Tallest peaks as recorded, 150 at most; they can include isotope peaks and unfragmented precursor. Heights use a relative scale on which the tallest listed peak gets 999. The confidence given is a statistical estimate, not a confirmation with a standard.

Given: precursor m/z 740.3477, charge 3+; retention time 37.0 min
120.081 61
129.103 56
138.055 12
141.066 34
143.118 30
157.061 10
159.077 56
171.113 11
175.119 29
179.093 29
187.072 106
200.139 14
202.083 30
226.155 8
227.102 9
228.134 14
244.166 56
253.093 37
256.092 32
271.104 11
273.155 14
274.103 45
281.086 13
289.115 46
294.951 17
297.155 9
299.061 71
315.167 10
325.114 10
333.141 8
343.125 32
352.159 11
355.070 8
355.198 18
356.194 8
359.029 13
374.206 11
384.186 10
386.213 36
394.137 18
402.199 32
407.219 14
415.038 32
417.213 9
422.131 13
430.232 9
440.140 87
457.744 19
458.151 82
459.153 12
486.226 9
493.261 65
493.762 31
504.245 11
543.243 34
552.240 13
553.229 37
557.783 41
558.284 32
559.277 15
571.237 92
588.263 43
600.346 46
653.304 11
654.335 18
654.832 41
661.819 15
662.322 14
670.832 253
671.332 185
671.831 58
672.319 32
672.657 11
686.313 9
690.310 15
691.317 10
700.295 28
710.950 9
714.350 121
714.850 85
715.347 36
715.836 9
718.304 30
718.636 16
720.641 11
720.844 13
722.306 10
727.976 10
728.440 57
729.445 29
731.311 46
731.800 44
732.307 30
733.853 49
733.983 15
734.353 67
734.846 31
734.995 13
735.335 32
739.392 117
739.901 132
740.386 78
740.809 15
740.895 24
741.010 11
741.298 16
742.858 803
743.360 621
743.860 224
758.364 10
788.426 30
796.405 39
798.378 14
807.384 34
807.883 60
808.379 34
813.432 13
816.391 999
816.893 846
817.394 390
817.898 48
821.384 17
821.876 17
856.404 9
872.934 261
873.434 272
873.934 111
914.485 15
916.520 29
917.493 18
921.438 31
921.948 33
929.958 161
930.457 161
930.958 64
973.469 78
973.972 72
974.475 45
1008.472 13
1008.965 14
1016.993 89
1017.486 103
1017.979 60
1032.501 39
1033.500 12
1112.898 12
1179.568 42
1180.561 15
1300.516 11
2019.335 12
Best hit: GESSNLFGSPEEATPSSRPNR
Certainty: secure, 99%
Could also be: none found
PTMs: none
Molecular formula: C91H143N29O36
Precursor neutral mass: 2218.021 Da
Ions assigned: 120.081: F immonium | 159.077: a2 | 175.119: y1 | 187.072: b2 | 200.139: int NL-CO | 202.083: int SN | 227.102: int PE | 228.134: int NL | 256.092: b3-H2O | 271.104: int SSN-H2O | 274.103: b3 | 289.115: int SSN | 297.155: int SNL-H2O | 315.167: int SNL | 343.125: b4-H2O | 386.213: y3 | 402.199: int SSNL | 407.219: y7(2+) | 457.744: y8(2+) | 458.151: b5-NH3 | 459.153: b5-NH3 iso1 | 493.261: y9(2+) | 493.762: y9(2+) iso1 | 557.783: y10(2+) | 558.284: y10(2+) iso1 | 571.237: b6-NH3 | 588.263: b6 | 670.832: y12(2+) | 671.332: y12(2+) iso1 | 671.831: y12(2+) iso2 | 714.350: y13(2+) | 714.850: y13(2+) iso1 | 715.347: y13(2+) iso2 | 718.304: b7-NH3 | 733.853: y14-H2O(2+) | 734.353: y14-H2O(2+) iso1 | 735.335: b7 | 742.858: y14(2+) | 743.360: y14(2+) iso1 | 743.860: y14(2+) iso2 | 796.405: y7-NH3 | 807.384: y15-H2O(2+) | 807.883: y15-NH3(2+) | 808.379: y15-NH3(2+) iso1 | 813.432: y7 | 816.391: y15(2+) | 816.893: y15(2+) iso1 | 817.394: y15(2+) iso2 | 817.898: y15(2+) iso3 | 872.934: y16(2+) | 873.434: y16(2+) iso1 | 873.934: y16(2+) iso2 | 914.485: y8 | 921.438: y17-NH3(2+) | 929.958: y17(2+) | 930.457: y17(2+) iso1 | 930.958: y17(2+) iso2 | 973.469: y18(2+) | 973.972: y18(2+) iso1 | 974.475: y18(2+) iso2 | 1008.472: y19-NH3(2+) | 1008.965: y19-NH3(2+) iso1 | 1016.993: y19(2+) | 1017.486: y19(2+) iso1 | 1017.979: y19(2+) iso2

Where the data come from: The sample originates from Homo sapiens. Fragmentation was done with HCD.